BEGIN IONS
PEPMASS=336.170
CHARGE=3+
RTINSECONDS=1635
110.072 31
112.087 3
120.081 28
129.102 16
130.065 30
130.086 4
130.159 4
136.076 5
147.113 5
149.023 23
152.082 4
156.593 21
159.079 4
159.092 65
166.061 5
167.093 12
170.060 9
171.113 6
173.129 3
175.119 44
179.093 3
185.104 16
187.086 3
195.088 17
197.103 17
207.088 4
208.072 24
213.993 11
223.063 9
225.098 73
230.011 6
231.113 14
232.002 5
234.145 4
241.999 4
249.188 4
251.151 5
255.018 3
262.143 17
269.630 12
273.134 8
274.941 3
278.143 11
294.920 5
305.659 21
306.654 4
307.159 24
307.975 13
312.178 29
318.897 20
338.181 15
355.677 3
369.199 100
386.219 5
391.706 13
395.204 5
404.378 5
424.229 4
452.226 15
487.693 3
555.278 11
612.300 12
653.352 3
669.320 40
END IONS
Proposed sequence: SHLGGWGHR
Certainty: very high
Mods: none
Chemical formula: C44H63N17O11
Backbone bonds with an ion: 8 of 8
Protein match: Beta-galactosidase (GLB1, P16278)
Residues: 522-530
Observed mass: 1005.488 Da
Order taken from the database: none
Peak labels: 175.119 [y1], 312.178 [y2], 156.593 [y2^2], 369.199 [y3], 185.104 [y3^2], 555.278 [y4], 278.143 [y4^2], 612.300 [y5], 306.654 [y5^2], 669.320 [y6], 391.706 [y7^2], 307.159 [y8^3], 225.098 [b2], 338.181 [b3], 395.204 [b4], 452.226 [b5], 269.630 [y4-NH3^2], 207.088 [b2-H2O], 197.103 [a2], 424.229 [a5], 167.093 [int. GH-CO], 171.113 [int. LG], 195.088 [int. GH], 251.151 [int. HL], 110.072 [Imm-H], 112.087 [Imm-R-NH3], 159.092 [Imm-W]

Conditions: Species: Homo sapiens. enzyme=trypsin. MS2 fragmentation method: HCD.